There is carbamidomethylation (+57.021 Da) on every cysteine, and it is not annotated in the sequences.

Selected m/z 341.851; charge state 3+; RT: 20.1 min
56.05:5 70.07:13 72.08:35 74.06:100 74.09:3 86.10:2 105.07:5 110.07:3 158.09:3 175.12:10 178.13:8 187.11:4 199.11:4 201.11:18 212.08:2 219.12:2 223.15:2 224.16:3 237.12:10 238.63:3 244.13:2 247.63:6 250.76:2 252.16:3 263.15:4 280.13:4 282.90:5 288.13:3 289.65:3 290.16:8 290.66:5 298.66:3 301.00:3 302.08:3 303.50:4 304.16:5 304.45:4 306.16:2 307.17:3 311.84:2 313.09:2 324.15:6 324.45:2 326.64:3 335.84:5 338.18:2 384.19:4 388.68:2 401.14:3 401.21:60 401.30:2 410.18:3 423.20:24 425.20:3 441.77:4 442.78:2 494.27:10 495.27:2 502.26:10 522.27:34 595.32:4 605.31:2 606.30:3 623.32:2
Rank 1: HLGDVTPER (prob. 90%)
Modified residues: none; Elemental formula: C43H70N14O15; Bond coverage: 5 of 8; Protein: DNA-directed RNA polymerase subunit Rpo7 (rpoE1, I3R623); Position in protein: 17-25; Taxon: Haloferax mediterranei; Neutral mass: 1022.531 Da
Marked peaks:
56.05 5 n/a
70.07 13 immonium P
72.08 35 immonium V
74.06 100 immonium T
74.09 3 n/a
86.10 2 immonium L/I
105.07 5 n/a
110.07 3 immonium H
158.09 3 y1-NH3
175.12 10 y1
178.13 8 n/a
187.11 4 n/a
199.11 4 internal TP
201.11 18 y3 2+
212.08 2 n/a
219.12 2 n/a
223.15 2 a2
224.16 3 n/a
237.12 10 n/a
238.63 3 n/a
244.13 2 n/a
247.63 6 n/a
250.76 2 n/a
252.16 3 n/a
263.15 4 n/a
280.13 4 n/a
282.90 5 n/a
288.13 3 n/a
289.65 3 n/a
290.16 8 b3-H2O
290.66 5 n/a
298.66 3 n/a
301.00 3 n/a
302.08 3 n/a
303.50 4 n/a
304.16 5 y2
304.45 4 n/a
306.16 2 n/a
307.17 3 n/a
311.84 2 n/a
313.09 2 n/a
324.15 6 n/a
324.45 2 n/a
326.64 3 n/a
335.84 5 p-H2O 3+
338.18 2 n/a
384.19 4 y3-NH3
388.68 2 n/a
401.14 3 n/a
401.21 60 y3
401.30 2 n/a
410.18 3 n/a
423.20 24 b4
425.20 3 n/a
441.77 4 n/a
442.78 2 n/a
494.27 10 a5
495.27 2 n/a
502.26 10 y4
522.27 34 b5
595.32 4 a6
605.31 2 b6-H2O
606.30 3 n/a
623.32 2 b6

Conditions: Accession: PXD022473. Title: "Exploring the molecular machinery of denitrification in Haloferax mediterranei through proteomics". Sample source (organism): Haloferax mediterranei ATCC 33500. Recorded for this sample: strain: R-4 (ATCC 33500); material: membrane fraction (detergent micelles); genotype: wild type; treatment: anaerobic with 50 mM nitrate (denitrifying); time: 6 days anaerobic incubation; medium: 20% salt water with 0.5% yeast extract; extract: Triton X-100 solubilised membrane proteins; method: reversed-phase peptide LC, positive ESI QTOF, Auto MS/MS. Cleavage enzyme: trypsin. Tandem mass spectra were obtained by CID.